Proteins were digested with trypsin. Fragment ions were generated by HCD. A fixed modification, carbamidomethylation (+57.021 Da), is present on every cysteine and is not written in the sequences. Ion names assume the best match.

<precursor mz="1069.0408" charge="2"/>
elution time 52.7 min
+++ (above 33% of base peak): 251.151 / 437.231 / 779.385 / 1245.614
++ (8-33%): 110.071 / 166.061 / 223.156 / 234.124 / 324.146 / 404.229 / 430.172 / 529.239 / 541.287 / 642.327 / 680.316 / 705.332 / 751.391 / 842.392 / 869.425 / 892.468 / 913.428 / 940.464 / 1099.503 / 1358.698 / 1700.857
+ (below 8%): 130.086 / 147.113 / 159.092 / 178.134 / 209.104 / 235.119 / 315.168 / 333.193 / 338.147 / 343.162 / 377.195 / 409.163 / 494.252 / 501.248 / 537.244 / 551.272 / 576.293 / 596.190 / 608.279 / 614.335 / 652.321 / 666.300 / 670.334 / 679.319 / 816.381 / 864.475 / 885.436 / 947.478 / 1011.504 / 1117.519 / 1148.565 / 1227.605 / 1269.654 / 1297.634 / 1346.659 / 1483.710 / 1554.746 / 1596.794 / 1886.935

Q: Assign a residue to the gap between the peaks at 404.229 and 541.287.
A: The gap equals 137.058 and corresponds to histidine (H), which has a residue mass of 137.059.

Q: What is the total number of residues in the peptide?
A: 19 residues.

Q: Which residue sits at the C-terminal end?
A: Lysine, symbol K.

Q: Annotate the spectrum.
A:
147.113 y1
333.193 y2
404.229 y3
541.287 y4
670.334 y5
869.425 y7
940.464 y8
1011.504 y9
1148.565 y10
1245.614 y11
1358.698 y12
1700.857 y16
1886.935 y17
251.151 b2
437.231 b3
494.252 b4
551.272 b5
680.316 b6
779.385 b7
892.468 b8
1596.794 b15
130.086 y1-NH3
652.321 y5-H2O
1227.605 y11-H2O
223.156 a2
751.391 a7
864.475 a8
209.104 int HA
235.119 int PH
324.146 int HW
338.147 int EHA
343.162 int GGEV
377.195 int PHAA
430.172 int WGGE
576.293 int PHAAAQ
110.071 imm H
159.092 imm W

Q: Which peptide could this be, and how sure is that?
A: LHWGGEVIPHAAAQEHAWK
Estimated probability: 0.99

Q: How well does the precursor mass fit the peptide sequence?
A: The error is +0.8 ppm, given a calculated m/z of 1069.0399.